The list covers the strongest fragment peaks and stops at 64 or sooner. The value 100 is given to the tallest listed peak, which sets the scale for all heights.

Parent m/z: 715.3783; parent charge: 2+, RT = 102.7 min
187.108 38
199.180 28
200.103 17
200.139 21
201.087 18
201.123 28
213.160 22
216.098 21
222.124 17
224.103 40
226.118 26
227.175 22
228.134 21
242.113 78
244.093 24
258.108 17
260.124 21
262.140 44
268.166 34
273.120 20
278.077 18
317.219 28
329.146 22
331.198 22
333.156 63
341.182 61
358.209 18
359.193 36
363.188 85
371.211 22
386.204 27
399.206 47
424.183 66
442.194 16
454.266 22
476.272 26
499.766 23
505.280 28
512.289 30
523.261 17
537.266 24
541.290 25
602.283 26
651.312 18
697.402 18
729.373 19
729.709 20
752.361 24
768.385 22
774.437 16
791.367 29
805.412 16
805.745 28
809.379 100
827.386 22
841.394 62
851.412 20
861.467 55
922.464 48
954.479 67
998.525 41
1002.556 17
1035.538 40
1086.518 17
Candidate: FGQVHSANIITDK
P(correct): 0.99
Calculated mass: 1428.7361 Da | Precursor error: +4.1 ppm | Protein match: RNA-binding protein (CT0132, Q8KG36) | Location: 24-36 | Precursor neutral mass: 1428.742 Da | Peptide ends: one end was not made by the enzyme | Order not shown by the fragments: F1-Q3, A7-N8, D12-K13
Annotation:
y2+ 262.140
internal SAN 273.120
b3+ 333.156
y3+ 363.188
internal SANI 386.204
y4+ 476.272
y9++ 499.766
y7+ 774.437
b8+ 841.394
y8+ 861.467
b9+ 954.479
y9+ 998.525

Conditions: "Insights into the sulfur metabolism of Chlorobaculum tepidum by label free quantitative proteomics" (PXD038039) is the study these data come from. The sample analysed here came from Chlorobaculum tepidum TLS. Protease for the digest: trypsin. Fragment ions were generated by HCD.